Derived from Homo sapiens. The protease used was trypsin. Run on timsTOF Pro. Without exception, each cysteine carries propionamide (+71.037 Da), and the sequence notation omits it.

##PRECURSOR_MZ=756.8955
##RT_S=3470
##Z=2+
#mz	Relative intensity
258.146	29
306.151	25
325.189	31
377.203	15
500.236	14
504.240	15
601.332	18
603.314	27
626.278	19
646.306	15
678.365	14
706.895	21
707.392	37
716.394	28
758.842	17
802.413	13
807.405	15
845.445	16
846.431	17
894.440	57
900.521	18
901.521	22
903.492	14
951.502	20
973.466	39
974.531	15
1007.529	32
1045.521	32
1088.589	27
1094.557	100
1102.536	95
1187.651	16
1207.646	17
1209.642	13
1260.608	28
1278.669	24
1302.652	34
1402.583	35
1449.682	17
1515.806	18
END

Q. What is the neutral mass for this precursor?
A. It comes to 1511.776 Da, via (m/z − 1.00728) × 2.

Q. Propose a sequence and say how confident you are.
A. YAALSLSETSLTEK
Assignment confidence: 0.99

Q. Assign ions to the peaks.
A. 377.203 is y3 +TEK; 678.365 is y6 +TSL; 807.405 is y7 +E; 894.440 is y8 +S; 1007.529 is y9 +L; 1094.557 is y10 +S; 1207.646 is y11 +L; 1278.669 is y12 +A; 258.146 is y2-H2O; 601.332 is b6-H2O